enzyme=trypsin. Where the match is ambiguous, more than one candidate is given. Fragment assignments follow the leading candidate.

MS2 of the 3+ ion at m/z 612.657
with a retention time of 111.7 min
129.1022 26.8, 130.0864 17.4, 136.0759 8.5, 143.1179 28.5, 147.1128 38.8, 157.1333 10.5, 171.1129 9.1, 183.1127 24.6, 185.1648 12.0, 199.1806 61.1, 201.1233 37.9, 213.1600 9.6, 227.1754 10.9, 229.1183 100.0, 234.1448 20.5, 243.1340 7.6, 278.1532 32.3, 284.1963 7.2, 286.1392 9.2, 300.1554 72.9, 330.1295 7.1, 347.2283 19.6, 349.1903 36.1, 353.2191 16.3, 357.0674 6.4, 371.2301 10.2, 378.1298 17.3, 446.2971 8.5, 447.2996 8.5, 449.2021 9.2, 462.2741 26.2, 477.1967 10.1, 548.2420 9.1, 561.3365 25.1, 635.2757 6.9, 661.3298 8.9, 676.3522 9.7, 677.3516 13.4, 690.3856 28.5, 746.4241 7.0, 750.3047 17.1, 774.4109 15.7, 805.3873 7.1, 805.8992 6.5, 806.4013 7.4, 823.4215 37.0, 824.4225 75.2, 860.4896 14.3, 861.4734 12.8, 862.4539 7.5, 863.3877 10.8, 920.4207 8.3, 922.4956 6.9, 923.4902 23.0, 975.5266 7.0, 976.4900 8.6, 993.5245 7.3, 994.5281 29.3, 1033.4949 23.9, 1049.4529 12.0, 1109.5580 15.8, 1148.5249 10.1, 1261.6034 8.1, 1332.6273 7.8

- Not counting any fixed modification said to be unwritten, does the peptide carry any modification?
  Yes, namely deamidation on N8.

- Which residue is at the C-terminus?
  K, lysine.

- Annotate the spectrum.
  y1 +K = 147.1128, y2 +M = 278.1532, y3 +A = 349.1903, y4 +I = 462.2741, y6 +EV = 690.3856, y8 +GL = 860.4896, y9 +N(deam) = 975.5266, b2 +II = 227.1754, b6 = 774.4109, b9 +SN(deam)G = 1033.4949, y1-18 = 129.1022, y1-17 = 130.0864, a2 = 199.1806, a6 = 746.4241, internal-VIA = 284.1963, internal-N(deam)GL = 286.1392, internal-GLE = 300.1554, internal-DRFE = 548.2420

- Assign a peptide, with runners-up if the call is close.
  IIDRFESN(deam)GLEVIAMK [secure, 98%]